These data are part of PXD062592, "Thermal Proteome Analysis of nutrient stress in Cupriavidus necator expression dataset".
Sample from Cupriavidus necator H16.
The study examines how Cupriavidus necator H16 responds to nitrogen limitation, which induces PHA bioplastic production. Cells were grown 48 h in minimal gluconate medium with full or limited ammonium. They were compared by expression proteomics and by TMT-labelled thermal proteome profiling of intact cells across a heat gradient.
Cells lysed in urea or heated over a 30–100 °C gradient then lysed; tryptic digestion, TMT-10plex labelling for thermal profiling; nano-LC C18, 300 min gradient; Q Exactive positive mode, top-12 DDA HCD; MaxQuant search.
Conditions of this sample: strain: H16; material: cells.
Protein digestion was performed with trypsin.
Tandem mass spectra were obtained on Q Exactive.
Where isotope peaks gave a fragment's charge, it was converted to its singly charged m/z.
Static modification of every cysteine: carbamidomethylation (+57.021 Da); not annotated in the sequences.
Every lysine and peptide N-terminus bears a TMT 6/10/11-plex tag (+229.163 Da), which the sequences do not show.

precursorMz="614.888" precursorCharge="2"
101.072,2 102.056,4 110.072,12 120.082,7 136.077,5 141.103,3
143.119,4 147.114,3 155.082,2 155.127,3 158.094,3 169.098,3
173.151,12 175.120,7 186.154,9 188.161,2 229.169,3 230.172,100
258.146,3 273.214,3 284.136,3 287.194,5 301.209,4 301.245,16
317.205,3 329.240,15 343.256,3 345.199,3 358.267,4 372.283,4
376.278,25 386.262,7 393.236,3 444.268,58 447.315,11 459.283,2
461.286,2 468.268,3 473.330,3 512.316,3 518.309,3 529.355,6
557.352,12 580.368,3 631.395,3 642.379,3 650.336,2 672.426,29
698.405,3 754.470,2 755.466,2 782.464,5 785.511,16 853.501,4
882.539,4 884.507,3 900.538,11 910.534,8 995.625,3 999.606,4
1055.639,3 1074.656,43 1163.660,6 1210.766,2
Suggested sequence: VDIGPAAK [fairly high, 95%]
Modified residues: only the fixed ones | Specificity: one end was not made by the enzyme
Fragment assignments:
cleaved tag: 230.172
a1: 301.245
b1: 329.240
y1-H2O: 358.267
y1: 376.278
b2: 444.268
y2: 447.315
a3: 529.355
b3: 557.352
y5: 672.426
a6: 754.470
b6: 782.464
y6: 785.511
b7: 853.501
y7: 900.538